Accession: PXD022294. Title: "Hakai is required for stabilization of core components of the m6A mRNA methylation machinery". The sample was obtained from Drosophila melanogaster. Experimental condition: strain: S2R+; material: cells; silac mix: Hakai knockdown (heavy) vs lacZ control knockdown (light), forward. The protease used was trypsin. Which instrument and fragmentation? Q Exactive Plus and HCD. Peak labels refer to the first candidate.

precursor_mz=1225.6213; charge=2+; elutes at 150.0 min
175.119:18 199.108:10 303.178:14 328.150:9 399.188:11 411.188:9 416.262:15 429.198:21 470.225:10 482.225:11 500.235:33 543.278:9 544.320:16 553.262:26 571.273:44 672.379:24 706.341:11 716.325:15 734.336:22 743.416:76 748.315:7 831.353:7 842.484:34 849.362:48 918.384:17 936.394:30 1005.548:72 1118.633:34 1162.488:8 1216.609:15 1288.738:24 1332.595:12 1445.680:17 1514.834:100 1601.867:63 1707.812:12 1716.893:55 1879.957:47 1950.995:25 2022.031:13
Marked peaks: 1514.834 [y_13], 743.416 [y_6], 1005.548 [y_8], 1601.867 [y_14], 1716.893 [y_15], 849.362 [b_8], 1879.957 [y_16], 571.273 [b_6], 1118.633 [y_9], 842.484 [y_7], 500.235 [b_5], 936.394 [b_9], 553.262 [b_6-H2O], 1950.995 [y_17], 672.379 [y_5], 1288.738 [y_11], 734.336 [b_7], 429.198 [b_4], 175.119 [y_1], 918.384 [b_9-H2O], 1445.680 [b_14], 544.320 [y_4], 416.262 [y_3], 1216.609 [precursor-H2O++], 716.325 [b_7-H2O], 303.178 [y_2], 2022.031 [y_18], 1332.595 [b_13], 1707.812 [b_16], 482.225 [b_5-H2O], 706.341 [a_7], 399.188 [int(PTEA)], 470.225 [int(PTEAA)], 199.108 [b_2], 543.278 [a_6], 328.150 [int(PTE)], 411.188 [b_4-H2O], 1162.488 [b_11], 831.353 [b_8-H2O]
Ranking: {"TPTEAAYDSPEGLIYVAQQLQR": "very strong"}
Theoretical neutral mass: 2449.2125 Da
Precursor mass error: +6.3 ppm
From protein: Cystathionine beta-synthase (Cbs, Q9VRD9)
Residues: 160-181
Protein's organism: Drosophila melanogaster
Precursor neutral mass: 2449.228 Da